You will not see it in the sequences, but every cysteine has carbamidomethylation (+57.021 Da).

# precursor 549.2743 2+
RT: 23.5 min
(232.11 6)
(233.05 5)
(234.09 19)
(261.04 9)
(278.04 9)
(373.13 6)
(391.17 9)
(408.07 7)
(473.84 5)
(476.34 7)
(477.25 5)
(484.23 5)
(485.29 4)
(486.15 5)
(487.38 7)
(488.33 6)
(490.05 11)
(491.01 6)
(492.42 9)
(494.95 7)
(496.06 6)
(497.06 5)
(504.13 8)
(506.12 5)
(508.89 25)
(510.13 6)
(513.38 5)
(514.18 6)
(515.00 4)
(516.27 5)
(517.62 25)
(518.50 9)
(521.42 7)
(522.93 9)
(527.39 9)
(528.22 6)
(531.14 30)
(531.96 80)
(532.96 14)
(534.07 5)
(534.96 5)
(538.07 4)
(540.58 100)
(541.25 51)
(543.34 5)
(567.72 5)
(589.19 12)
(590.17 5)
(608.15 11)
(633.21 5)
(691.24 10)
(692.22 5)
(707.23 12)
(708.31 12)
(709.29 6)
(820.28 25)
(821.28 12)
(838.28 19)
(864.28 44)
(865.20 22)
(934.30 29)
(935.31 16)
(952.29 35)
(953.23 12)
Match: [+26.0157]-HNIVVCDSK (confidence 85%)
Share of listed intensity explained: 45%
Backbone bonds with an ion: 6 of 8
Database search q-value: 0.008
Taxon: Escherichia coli
Measured neutral mass: 1096.534 Da
Fragment assignments: 234.09 (y2) | 608.15 (y5) | 707.23 (y6) | 820.28 (y7) | 934.30 (y8) | 278.04 (b2) | 391.17 (b3) | 490.05 (b4) | 589.19 (b5) | 864.28 (b7) | 261.04 (b2-NH3) | 373.13 (b3-H2O) | 540.58 (precursor-H2O++) | 541.25 (precursor-NH3++) | 821.28 (y7 13C) | 865.20 (b7 13C) | 935.31 (y8 13C)

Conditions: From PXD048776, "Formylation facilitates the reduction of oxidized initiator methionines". The specimen is from Escherichia coli. The sample: method: C18 nanoLC, Orbitrap Fusion Lumos, positive mode, DDA CID. Protein digestion was performed with trypsin. The technique used to fragment the peptides was CID. Fragments were measured at unit resolution, so match them within 0.5 m/z.